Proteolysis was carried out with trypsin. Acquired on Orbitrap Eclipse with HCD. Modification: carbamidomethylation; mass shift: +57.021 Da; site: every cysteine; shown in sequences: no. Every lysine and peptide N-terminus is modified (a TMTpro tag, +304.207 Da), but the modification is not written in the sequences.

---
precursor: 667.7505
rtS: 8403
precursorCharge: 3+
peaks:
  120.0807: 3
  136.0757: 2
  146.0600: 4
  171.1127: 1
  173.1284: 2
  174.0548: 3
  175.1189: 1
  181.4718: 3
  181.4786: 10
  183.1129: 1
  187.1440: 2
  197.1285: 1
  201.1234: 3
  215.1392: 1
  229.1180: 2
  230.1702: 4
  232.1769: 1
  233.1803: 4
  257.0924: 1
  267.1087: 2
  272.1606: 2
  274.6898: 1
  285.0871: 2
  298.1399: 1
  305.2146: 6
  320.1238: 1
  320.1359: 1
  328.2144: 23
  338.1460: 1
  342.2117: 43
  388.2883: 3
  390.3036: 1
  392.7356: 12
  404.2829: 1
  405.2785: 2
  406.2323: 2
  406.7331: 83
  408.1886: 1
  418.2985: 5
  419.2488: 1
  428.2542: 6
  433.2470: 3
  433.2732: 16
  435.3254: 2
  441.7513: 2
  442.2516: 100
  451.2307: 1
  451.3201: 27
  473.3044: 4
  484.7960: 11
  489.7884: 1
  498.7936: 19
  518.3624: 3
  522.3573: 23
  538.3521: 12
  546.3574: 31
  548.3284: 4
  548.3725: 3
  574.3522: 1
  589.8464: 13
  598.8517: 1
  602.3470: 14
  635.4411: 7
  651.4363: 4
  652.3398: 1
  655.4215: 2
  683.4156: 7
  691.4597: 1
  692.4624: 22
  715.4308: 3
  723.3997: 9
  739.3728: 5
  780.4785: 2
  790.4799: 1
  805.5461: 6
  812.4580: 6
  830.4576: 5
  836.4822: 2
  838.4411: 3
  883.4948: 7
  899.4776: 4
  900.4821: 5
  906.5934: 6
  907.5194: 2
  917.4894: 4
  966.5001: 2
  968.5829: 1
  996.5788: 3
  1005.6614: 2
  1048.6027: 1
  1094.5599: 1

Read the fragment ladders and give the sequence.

The 3+ precursor ion, m/z 667.7505, has neutral mass 2000.230 Da.

y series from the C-terminal end, starting value H2O + H+ (19.018):
y1 451.3201: +432.3023 = K(+304.21)
y2 522.3573: +71.0372 = A
y3 635.4411: +113.0838 = L/I
y4 692.4624: +57.0213 = G
y5 805.5461: +113.0837 = L/I
y6 906.5934: +101.0473 = T
y7 1005.6614: +99.0680 = V
From the last y ion up to MH+: 995.58 = unidentified residues

For the b series, read from the N-terminus and start from a proton (1.007):
b1 433.2732: +432.2659 = Q with the terminal +304.21
b2 546.3574: +113.0842 = L/I
b3 683.4156: +137.0582 = H
b4 812.4580: +129.0424 = E
b5 883.4948: +71.0368 = A
b6 996.5788: +113.0840 = L/I

Answer: the peptide is QLHEAIVTLGLAK, with calculated mass 2000.228 Da. The masses do not tell L from I, so that choice is not read from the ladders.

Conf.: 99%
Fragment annotation:
b5²⁺ 442.25
b4²⁺ 406.73
b3²⁺ 342.21
b2 546.36
y1 451.32
y2 522.36
y4 692.46
b6²⁺ 498.79
b1 433.27
b8-H2O²⁺ 589.85
y3 635.44
b5 883.49
b3 683.42
y6 906.59
tag ion 305.21
b4 812.46
y5 805.55
b7²⁺ 548.33
a2 518.36
b6 996.58
int VT 201.12
b5-H2O²⁺ 433.25
int HE 267.11
int TLG 272.16
y7 1005.66
a3 655.42
int TL-CO 187.14
a1 405.28
int VT-CO 173.13
int VT-H2O 183.11
b6-H2O²⁺ 489.79
int TL 215.14
int HEA 338.15
int TL-H2O 197.13
int HEA-H2O 320.14
b8²⁺ 598.85
int LG 171.11
a6 968.58
int LHEA 451.23